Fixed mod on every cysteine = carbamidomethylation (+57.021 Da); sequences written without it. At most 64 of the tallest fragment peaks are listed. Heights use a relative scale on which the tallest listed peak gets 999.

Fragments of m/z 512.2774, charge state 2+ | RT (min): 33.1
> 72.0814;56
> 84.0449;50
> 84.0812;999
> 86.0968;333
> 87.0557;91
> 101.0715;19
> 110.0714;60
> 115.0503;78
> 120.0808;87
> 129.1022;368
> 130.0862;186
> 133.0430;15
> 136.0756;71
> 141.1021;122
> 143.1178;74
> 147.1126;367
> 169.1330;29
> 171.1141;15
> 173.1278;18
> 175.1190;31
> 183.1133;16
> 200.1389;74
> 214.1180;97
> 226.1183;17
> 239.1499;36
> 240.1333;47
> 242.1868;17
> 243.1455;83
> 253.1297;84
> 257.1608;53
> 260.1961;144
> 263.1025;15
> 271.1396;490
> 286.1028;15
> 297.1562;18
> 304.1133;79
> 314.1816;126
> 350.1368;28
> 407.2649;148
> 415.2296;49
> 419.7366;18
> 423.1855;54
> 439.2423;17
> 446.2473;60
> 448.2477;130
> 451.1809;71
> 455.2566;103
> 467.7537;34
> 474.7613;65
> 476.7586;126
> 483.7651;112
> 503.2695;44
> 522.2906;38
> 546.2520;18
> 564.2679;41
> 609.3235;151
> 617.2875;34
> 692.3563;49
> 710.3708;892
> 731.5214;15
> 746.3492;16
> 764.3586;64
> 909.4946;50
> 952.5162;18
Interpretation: AK[GG]TSDFLK (prob. 99%)
Mods: a diglycine remnant of ubiquitin on K2 | Theoretical neutral mass: 1022.5397 Da | Matched intensity: 65% | Cleavages seen: 7 of 7 | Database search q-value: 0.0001 | Source protein: Actin-related protein 2/3 complex subunit 2 (Arpc2, Q9CVB6) | Location: 268-275 | Species: Mus musculus | Neutral mass: 1022.540 Da | Order not shown by the fragments: none
Identified fragments: {"y(1)": 147.1126, "y(2)": 260.1961, "y(3)": 407.2649, "y(4)": 522.2906, "y(5)": 609.3235, "y(6)": 710.3708, "y(7)": 952.5162, "y(7)^2": 476.7586, "b(2)": 314.1816, "b(3)": 415.2296, "b(5)": 617.2875, "b(6)": 764.3586, "y(1)-H2O": 129.1022, "y(1)-NH3": 130.0862, "y(2)-H2O": 242.1868, "y(6)-H2O": 692.3563, "y(7)-H2O^2": 467.7537, "b(2)-NH3": 297.1562, "b(6)-H2O": 746.3492, "precursor-H2O^2": 503.2695, "internal DF": 263.1025, "internal TSD-H2O": 286.1028, "internal TSD": 304.1133, "internal SDF": 350.1368, "internal TSDF": 451.1809, "internal K[GG]TSD": 546.2520, "imm. K-NH3": 84.0812, "imm. L/I": 86.0968, "imm. F": 120.0808}

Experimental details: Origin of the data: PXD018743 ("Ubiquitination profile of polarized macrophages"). The sample is from Mus musculus. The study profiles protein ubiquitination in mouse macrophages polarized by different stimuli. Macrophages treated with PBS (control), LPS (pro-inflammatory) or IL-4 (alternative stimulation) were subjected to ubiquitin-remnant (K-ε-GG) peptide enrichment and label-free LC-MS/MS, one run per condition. Recorded for this sample: material: macrophages; treatment: lipopolysaccharide; extract: K-ε-GG ubiquitin remnant peptide enrichment. The proteins had been digested by trypsin. Setup: Q Exactive, HCD.